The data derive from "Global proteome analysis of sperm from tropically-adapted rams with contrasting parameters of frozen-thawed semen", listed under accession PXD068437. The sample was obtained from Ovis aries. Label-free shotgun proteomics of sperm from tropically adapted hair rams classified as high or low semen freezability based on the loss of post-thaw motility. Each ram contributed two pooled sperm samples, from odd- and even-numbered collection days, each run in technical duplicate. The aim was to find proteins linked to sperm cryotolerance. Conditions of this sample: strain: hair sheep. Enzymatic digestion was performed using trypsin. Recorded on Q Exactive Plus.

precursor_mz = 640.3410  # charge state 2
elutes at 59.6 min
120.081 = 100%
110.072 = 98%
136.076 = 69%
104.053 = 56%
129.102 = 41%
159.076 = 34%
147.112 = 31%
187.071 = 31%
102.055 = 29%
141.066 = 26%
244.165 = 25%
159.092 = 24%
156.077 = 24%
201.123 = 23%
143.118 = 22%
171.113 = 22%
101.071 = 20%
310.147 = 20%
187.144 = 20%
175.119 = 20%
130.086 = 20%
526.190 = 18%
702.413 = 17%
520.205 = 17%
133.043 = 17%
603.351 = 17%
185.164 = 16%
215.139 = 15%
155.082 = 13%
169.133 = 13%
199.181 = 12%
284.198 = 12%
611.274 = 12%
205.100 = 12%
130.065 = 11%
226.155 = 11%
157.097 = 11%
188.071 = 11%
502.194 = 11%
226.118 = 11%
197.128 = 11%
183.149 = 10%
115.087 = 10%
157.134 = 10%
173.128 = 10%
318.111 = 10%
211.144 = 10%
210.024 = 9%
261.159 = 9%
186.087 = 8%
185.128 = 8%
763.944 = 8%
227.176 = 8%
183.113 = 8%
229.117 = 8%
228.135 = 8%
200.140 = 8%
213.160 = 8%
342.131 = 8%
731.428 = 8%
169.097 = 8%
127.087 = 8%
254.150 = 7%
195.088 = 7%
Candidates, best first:
1. GEMFLVANLGTK - 0.90
Mods: none | Calculated monoisotopic mass: 1278.6642 Da | Explained intensity: 33% | Neutral mass: 1278.667 Da | Residues whose order the peaks leave open: G1-E2, F4-L5, A7-T11
Peak labels: 147.112 is y1, 603.351 is y6, 702.413 is y7, 187.071 is b2, 318.111 is b3, 129.102 is y1-H2O, 130.086 is y1-NH3, 159.076 is a2, 284.198 is internal LVA, 102.055 is Imm-E, 104.053 is Imm-M, 120.081 is Imm-F